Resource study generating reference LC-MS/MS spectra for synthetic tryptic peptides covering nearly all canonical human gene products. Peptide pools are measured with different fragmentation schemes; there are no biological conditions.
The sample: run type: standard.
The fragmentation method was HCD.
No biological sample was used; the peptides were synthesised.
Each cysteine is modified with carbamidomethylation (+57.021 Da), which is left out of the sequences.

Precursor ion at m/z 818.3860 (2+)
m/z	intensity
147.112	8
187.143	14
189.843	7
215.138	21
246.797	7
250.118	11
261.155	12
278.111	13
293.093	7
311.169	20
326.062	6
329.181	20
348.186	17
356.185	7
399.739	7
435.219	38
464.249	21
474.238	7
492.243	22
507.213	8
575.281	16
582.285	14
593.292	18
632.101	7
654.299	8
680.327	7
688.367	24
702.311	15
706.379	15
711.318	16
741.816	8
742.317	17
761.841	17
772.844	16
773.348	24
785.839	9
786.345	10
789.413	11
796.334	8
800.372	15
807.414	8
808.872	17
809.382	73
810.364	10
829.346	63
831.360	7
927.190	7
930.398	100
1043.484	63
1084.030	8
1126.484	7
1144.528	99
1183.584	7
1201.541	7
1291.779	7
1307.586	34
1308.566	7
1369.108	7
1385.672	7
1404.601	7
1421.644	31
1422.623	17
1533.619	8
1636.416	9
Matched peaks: y1 = 147.112, y2 = 261.155, y3 = 348.186, y4 = 435.219, y5 = 582.285, y6 = 742.317, y7 = 829.346, y8 = 930.398, y9 = 1043.484, y10 = 1144.528, y11 = 1307.586, y11^2 = 654.299, y12 = 1421.644, y12^2 = 711.318, y13^2 = 761.841, b2 = 215.138, b3 = 329.181, b4 = 492.243, b5 = 593.292, b6 = 706.379, b7 = 807.414, b10 = 1201.541, y12-17 = 1404.601, y12-18^2 = 702.311, b3-18 = 311.169, b4-18 = 474.238, b5-18 = 575.281, b6-18 = 688.367, b7-18 = 789.413, a2 = 187.143, a4 = 464.249, parent-18^2 = 809.382, internal NY-28 = 250.118, internal NY = 278.111
Interpretation: LTNYTLTSCFSSNK
Confidence: secure, 99%
Other possibilities: none in contention
Modified residues: only the fixed ones; Calculated monoisotopic mass: 1634.7610 Da; Precursor mass error: -2.2 ppm; Matched intensity: 76%